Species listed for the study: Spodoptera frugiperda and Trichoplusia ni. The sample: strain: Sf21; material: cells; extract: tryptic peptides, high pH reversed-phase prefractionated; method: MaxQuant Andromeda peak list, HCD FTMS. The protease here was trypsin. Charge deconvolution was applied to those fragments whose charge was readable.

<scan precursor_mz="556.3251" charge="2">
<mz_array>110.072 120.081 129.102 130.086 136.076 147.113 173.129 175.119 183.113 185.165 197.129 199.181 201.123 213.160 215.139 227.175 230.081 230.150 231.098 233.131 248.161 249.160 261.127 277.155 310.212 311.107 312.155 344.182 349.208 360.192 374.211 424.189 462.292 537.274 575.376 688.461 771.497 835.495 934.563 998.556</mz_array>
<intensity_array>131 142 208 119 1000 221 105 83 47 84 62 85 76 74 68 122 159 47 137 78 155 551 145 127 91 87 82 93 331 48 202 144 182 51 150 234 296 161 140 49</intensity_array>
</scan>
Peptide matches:
1. LYM[Oxidation]LLITTK (firm)
Mods: oxidation on M3; Formula: C52H90N10O14S; Matched intensity: 80%; Backbone bonds with an ion: 8 of 8; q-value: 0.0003
Peak assignments: y1-H2O 129.102 | y1-NH3 130.086 | imm(Y) 136.076 | y1 147.113 | internal-IT-H2O 197.129 | internal-LL-CO 199.181 | internal-IT 215.139 | internal-LL 227.175 | y2-H2O 230.150 | internal-M[Oxidation]L-CO 233.131 | y2 248.161 | a2 249.160 | internal-M[Oxidation]L 261.127 | b2 277.155 | internal-YM[Oxidation] 311.107 | y3 349.208 | b3-CH4SO 360.192 | internal-M[Oxidation]LL 374.211 | b3 424.189 | y4 462.292 | b4 537.274 | y5 575.376 | y6 688.461 | y7-CH4SO 771.497 | y7 835.495 | y8-CH4SO 934.563 | y8 998.556